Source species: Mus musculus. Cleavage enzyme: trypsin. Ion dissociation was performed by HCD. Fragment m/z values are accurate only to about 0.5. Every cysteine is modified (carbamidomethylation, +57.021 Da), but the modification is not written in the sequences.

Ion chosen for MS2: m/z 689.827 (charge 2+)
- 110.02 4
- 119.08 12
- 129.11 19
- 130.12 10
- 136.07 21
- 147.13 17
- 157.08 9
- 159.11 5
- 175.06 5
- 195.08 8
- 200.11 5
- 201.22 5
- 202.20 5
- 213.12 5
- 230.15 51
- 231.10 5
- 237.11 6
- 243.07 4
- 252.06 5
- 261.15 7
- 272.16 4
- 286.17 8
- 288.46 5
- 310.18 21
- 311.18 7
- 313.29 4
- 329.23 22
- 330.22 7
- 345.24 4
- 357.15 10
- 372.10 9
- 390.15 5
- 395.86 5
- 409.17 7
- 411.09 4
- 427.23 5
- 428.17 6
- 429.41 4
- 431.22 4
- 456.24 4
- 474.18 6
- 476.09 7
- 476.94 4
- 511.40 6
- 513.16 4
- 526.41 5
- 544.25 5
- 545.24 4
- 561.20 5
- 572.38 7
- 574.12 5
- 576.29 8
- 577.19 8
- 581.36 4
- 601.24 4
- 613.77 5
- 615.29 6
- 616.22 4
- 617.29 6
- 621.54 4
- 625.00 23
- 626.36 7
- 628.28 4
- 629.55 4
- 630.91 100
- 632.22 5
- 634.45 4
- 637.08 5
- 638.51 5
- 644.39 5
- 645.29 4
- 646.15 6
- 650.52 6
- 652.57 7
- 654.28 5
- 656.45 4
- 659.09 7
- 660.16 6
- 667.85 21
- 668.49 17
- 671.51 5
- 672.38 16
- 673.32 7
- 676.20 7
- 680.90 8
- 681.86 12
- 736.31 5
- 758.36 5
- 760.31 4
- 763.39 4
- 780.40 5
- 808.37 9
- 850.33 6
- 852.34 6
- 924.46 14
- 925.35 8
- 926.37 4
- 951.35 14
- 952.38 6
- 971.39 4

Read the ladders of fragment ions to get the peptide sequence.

Since the precursor at m/z 689.827 has charge 2+, its neutral mass is 1377.639 Da.

y series, read from the C-terminus, beginning at water plus a proton (19.018):
y1 147.13: +128.11 = K/Q
y2 261.15: +114.02 = N
y3 390.15: +129.00 = E
y4 576.29: +186.14 = W
y5 736.31: +160.02 = C(+57.02)
y6 850.33: +114.02 = N
y7 951.35: +101.02 = T
From the last y ion to the intact peptide (MH+): 427.30 = a stretch of undetermined residues

Reading the b ions from the N-terminus, with a proton (1.007) as the start:
b2 230.15: +229.14 = a gap that may be D + N, or K/Q + T (this step gives no order)
b3 329.23: +99.08 = V
b4 428.17: +98.94 = V

These steps get as far as (229.14 Da)VVTNCWEN(K/Q), leaving the gaps open.

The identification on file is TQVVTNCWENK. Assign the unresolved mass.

TQ weighs 229.106, for the gap of 229.14.
Calculated mass 1377.635 Da; observed 1377.639 Da.

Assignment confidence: firm, 99%
Labelled peaks: 230.15 is b2 | 329.23 is b3 | 129.11 is y1-H2O | 147.13 is y1 | 951.35 is y7 | 576.29 is y4 | 261.15 is y2 | 626.36 is b6-NH3 | 428.17 is b4 | 511.40 is b5-H2O | 850.33 is y6 | 952.38 is y7 M+1 | 202.20 is a2 | 159.11 is imm W | 390.15 is y3 | 213.12 is b2-NH3 | 736.31 is y5